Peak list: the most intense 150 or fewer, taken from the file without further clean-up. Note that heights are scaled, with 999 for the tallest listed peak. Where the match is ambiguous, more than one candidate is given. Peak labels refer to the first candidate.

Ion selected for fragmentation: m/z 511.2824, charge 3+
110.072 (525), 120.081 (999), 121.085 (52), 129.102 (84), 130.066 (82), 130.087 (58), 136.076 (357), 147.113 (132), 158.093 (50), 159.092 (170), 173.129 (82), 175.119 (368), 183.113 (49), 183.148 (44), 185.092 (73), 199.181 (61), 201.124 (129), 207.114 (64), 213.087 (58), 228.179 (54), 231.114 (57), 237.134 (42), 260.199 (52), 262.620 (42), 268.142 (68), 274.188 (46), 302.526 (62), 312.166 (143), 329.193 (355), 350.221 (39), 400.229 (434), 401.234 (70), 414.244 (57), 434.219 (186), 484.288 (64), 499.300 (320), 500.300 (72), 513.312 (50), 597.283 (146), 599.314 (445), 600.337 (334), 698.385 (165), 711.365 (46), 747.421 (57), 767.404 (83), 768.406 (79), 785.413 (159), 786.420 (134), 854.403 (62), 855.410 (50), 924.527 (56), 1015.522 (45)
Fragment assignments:
m/z 175.12: y1
m/z 329.19: y3
m/z 400.23: y4
m/z 499.30: y5
m/z 600.34: y6
m/z 747.42: y7
m/z 484.29: b4
m/z 599.31: b5
m/z 698.39: b6
m/z 785.41: b7
m/z 158.09: y1-NH3
m/z 312.17: y3-NH3
m/z 120.08: b2-NH3++
m/z 767.40: b7-H2O
m/z 1015.52: b9-H2O
m/z 228.18: a2
m/z 173.13: internal TV-CO
m/z 183.11: internal TV-H2O
m/z 201.12: internal TV
m/z 401.23: y4 isotope
m/z 500.30: y5 isotope
m/z 768.41: b7-H2O isotope
m/z 786.42: b7 isotope
Peptide matches:
1. RVLDDVSFTVAPGR: 0.90
Molecular formula: C67H110N20O21
Calculated monoisotopic mass: 1530.8154 Da
Bond coverage: 9 of 13

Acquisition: The biological source of the sample is Microbacterium sp. Proteolysis was carried out with trypsin. MS instrument: Q Exactive HF.